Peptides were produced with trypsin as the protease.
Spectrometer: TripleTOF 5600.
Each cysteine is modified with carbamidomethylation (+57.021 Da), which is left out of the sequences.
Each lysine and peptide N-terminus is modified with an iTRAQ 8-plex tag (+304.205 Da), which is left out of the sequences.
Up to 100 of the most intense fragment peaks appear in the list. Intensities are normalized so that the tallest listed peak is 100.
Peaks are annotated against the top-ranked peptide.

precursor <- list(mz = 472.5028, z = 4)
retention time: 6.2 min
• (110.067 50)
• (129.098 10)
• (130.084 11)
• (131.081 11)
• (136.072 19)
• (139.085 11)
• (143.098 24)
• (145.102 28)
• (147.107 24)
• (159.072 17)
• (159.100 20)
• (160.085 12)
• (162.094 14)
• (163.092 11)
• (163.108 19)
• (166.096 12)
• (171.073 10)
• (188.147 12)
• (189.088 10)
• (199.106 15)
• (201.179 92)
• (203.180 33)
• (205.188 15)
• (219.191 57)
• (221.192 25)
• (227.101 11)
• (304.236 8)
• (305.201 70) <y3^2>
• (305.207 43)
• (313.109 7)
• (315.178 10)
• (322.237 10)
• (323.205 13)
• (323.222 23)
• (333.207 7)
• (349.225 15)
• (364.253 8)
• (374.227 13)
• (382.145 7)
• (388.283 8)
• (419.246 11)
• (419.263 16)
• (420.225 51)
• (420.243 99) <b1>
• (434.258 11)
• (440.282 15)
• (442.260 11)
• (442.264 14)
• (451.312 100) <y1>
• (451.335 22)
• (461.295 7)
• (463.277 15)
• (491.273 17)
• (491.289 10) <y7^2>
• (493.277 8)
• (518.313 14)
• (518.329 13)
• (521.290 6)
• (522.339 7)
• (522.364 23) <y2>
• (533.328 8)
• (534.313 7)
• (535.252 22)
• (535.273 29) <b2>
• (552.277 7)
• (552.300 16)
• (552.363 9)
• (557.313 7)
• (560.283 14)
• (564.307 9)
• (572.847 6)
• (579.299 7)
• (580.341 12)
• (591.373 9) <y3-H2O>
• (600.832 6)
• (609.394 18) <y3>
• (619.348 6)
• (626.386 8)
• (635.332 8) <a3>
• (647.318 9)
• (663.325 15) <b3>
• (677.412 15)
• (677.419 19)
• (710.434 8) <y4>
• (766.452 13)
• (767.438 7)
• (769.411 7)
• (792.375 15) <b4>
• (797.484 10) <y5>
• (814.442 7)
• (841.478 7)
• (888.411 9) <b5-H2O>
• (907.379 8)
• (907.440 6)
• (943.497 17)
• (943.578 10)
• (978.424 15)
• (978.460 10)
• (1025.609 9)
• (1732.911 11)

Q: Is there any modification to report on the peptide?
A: The answer is no.

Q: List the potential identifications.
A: DDQENALSTSAK (high)

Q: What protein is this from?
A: SLH domain-containing protein (Ahy_B05g073956, A0A444YXI4), residues 350 to 361 (shared; other genes: 1).

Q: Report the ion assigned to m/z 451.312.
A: m/z 451.312 is labelled y1, which refers to the last residue (K), charge 1+.